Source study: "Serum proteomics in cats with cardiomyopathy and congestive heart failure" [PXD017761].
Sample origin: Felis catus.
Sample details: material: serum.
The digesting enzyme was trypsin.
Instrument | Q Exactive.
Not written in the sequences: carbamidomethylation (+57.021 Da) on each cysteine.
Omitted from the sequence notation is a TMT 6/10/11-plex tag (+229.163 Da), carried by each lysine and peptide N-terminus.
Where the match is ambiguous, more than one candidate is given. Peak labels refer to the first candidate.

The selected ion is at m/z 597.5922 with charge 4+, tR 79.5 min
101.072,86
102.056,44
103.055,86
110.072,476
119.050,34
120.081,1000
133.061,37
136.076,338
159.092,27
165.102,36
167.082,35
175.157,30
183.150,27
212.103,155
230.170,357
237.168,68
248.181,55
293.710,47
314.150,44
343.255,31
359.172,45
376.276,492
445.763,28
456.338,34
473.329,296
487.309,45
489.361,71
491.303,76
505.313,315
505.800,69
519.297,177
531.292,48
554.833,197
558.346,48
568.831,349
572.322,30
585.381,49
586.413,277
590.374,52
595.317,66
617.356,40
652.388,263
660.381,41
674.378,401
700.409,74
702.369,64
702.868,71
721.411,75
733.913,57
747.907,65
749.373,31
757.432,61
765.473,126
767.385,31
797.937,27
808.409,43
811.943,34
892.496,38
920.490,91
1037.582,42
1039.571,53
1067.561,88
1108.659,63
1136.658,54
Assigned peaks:
376.276: y1+ +K
505.313: y2+ +E
652.388: y3+ +F
765.473: y4+ +L
445.763: b7++
1037.582: b8+ +F
519.297: b8++
1136.658: b9+ +V
568.831: b9++
617.356: b10++ +P
674.378: b11++ +N
747.907: b12++ +F
811.943: b13++ +Q
487.309: y2-H2O+
797.937: y12-NH3++
1108.659: a9+
212.103: int. PN
359.172: int. PNF
101.072: immonium Q
102.056: immonium E
110.072: immonium H
120.081: immonium F
230.170: cleaved tag
Leading candidate: HVRPGGGFVPNFQLFEK
Confidence: confident
PTMs: only the fixed ones
Elemental formula: C107[13C]8H173N27[15N]2O26
Bond coverage: 10 of 16
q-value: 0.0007
Measured neutral mass: 2386.340 Da